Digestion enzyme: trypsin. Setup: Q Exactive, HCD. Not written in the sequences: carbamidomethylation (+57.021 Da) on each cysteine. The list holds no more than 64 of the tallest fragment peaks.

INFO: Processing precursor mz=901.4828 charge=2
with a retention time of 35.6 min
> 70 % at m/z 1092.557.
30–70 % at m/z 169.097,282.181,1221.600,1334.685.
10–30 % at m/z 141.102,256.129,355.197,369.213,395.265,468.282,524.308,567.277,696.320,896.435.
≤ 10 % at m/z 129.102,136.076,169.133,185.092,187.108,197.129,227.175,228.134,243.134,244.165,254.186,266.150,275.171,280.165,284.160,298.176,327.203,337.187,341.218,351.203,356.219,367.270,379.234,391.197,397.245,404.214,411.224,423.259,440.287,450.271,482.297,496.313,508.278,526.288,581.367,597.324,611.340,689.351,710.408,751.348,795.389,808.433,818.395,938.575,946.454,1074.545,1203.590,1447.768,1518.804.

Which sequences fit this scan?
1. VSPAILEPVTVEYEGAK - 0.99

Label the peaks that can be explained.
275.171 -> y3 +GAK, 404.214 -> y4 +E, 567.277 -> y5 +Y, 696.320 -> y6 +E, 795.389 -> y7 +V, 896.435 -> y8 +T, 1092.557 -> y10 +PV, 1221.600 -> y11 +E, 1334.685 -> y12 +L, 1447.768 -> y13 +I, 1518.804 -> y14 +A, 808.433 -> y15++ +P, 187.108 -> b2 +VS, 284.160 -> b3 +P, 355.197 -> b4 +A, 468.282 -> b5 +I, 581.367 -> b6 +L, 710.408 -> b7 +E, 129.102 -> y1-H2O, 1074.545 -> y10-H2O, 1203.590 -> y11-H2O, 169.097 -> b2-H2O, 266.150 -> b3-H2O, 337.187 -> b4-H2O, 450.271 -> b5-H2O, 327.203 -> a4, 440.287 -> a5, 169.133 -> int PV-CO, 185.092 -> int SP, 197.129 -> int PV, 227.175 -> int IL, 243.134 -> int LE, 256.129 -> int SPA, 280.165 -> int PVT-H2O, 282.181 -> int PAI, 298.176 -> int PVT, 356.219 -> int ILE, 369.213 -> int SPAI, 395.265 -> int PAIL, 397.245 -> int PVTV, 524.308 -> int PAILE, 526.288 -> int PVTVE, 689.351 -> int PVTVEY, 136.076 -> imm Y